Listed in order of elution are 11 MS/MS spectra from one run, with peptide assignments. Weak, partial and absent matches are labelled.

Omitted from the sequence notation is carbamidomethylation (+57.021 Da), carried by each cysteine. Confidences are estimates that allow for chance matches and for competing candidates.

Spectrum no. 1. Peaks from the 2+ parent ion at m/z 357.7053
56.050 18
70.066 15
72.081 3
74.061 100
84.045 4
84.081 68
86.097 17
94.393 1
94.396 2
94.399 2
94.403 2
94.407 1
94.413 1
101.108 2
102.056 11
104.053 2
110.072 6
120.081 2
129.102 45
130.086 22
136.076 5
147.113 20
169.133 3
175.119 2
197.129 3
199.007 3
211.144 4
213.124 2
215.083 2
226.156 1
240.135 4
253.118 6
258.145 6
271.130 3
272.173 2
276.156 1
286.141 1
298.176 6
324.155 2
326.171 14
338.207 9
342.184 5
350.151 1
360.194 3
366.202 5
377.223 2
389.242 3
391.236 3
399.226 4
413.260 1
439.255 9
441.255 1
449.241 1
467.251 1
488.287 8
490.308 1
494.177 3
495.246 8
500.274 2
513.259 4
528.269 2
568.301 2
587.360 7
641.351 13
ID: unidentified
Precursor neutral mass: 713.396 Da

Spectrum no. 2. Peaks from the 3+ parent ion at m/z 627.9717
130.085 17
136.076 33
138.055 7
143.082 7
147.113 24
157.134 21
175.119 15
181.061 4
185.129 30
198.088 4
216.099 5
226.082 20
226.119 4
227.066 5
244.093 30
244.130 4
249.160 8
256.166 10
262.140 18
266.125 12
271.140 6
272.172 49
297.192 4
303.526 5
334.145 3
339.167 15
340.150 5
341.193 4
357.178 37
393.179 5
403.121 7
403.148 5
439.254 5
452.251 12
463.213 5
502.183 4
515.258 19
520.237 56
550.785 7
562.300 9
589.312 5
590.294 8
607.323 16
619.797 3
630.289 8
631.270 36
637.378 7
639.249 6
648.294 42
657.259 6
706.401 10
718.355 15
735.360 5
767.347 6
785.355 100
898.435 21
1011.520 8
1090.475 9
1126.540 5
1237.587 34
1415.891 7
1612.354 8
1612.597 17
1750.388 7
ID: unidentified
Precursor neutral mass: 1880.893 Da
Several fragments fit a peptide of similar m/z: QDLLHQGSNDK/2 at m/z 627.81, with y1 147.113, b2 244.093, y2 262.140, b3 357.178, y4 463.213, y5 520.237, b5 607.323, y6 648.294, y7 785.355, y8 898.435, y9 1011.520

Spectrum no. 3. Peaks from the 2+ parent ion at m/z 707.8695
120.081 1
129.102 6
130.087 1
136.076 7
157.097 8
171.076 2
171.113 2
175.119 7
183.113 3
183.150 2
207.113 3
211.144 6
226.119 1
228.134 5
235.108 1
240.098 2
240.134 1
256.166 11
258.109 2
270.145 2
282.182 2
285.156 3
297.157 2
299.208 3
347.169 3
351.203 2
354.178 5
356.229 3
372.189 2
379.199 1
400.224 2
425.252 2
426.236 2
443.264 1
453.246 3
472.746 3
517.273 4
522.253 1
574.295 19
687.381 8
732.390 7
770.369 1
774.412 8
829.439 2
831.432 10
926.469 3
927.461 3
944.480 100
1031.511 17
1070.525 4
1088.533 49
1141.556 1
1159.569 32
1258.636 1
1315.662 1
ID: none found
Precursor neutral mass: 1413.724 Da

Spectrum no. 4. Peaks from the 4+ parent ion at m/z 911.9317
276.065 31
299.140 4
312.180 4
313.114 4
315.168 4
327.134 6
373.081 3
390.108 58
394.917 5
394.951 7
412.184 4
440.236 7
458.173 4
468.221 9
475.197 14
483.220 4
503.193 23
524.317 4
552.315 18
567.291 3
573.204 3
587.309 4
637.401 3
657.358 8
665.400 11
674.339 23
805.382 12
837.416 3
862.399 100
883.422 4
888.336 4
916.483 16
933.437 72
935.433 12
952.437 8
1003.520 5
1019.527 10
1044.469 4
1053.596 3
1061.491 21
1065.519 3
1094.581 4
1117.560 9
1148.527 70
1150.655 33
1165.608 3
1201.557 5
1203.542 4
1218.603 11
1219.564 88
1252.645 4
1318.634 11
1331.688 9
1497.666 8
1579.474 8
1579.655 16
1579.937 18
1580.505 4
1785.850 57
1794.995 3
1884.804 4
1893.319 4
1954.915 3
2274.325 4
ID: unknown
Precursor neutral mass: 3643.698 Da

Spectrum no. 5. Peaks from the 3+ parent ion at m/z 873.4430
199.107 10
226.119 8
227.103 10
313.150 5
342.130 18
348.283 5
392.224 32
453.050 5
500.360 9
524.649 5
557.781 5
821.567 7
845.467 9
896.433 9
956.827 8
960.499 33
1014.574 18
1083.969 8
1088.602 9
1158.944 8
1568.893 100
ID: GSVPEDITNNYNILKDTEDLLVR, probability 60%
Precursor neutral mass: 2617.307 Da
Identified fragments: b3-H2O 226.119, internal PED 342.130, y4 500.360, y7 845.467, y8 960.499, y9 1088.602

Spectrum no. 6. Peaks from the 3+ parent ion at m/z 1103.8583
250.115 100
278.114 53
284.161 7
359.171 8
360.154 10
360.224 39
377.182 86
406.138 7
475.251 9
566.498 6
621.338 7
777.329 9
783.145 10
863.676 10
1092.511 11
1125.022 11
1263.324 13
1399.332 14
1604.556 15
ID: NYVMSLTINDLTEKDSGLYECEIFNGVGK, probability 60%
Precursor neutral mass: 3308.553 Da
Identified fragments: a2 250.115, b2 278.114, b3-H2O 359.171, b3-NH3 360.154, y4 360.224, b3 377.182, y6 621.338

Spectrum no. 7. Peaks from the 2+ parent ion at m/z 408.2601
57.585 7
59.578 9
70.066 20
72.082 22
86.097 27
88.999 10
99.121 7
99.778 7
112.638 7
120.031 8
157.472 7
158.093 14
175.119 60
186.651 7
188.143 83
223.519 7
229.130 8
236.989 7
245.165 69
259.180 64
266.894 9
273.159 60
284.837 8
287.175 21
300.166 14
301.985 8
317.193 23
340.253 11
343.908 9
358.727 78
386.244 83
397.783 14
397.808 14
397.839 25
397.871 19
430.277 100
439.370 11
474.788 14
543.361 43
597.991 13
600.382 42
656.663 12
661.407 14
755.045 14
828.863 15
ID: unidentified
Precursor neutral mass: 814.506 Da

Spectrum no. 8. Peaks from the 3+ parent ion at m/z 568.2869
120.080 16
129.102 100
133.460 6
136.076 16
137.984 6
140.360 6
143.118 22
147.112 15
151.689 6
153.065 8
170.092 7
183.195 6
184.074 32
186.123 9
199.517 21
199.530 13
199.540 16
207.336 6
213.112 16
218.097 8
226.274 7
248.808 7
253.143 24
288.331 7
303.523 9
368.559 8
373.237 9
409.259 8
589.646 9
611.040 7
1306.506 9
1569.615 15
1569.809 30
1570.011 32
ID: no confident match
Precursor neutral mass: 1701.839 Da

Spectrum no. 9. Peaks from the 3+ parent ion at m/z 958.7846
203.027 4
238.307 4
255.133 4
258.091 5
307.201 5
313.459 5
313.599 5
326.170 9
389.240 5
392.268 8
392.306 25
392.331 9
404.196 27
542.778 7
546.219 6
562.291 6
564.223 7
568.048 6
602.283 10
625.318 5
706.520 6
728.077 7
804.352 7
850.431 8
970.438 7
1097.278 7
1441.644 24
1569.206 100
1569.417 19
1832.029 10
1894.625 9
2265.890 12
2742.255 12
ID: IMQWNMLAQGFIPLDEFIYCPCK, probability 60%
Precursor neutral mass: 2873.332 Da
Identified fragments: y3 404.196, y4-H2O 546.219, y4 564.223, b6 804.352, y11 1441.644

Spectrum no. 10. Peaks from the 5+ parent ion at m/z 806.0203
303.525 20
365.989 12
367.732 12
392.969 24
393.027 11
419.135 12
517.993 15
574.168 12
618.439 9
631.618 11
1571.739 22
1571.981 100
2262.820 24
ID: unknown
Precursor neutral mass: 4025.065 Da

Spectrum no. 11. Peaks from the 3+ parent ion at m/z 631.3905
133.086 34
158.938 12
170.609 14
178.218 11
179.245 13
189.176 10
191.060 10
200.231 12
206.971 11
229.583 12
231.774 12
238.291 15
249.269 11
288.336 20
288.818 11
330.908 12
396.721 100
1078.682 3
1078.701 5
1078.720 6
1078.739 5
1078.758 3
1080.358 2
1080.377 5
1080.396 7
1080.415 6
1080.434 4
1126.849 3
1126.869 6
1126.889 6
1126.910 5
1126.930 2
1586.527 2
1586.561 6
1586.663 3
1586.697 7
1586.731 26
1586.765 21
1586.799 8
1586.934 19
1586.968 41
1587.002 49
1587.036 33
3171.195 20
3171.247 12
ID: no confident match
Precursor neutral mass: 1891.150 Da

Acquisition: Organism of origin: Schistosoma mansoni. Recorded for this sample: material: esophageal fragment; time: adult, 45 days after mouse infection. The sample was digested using trypsin.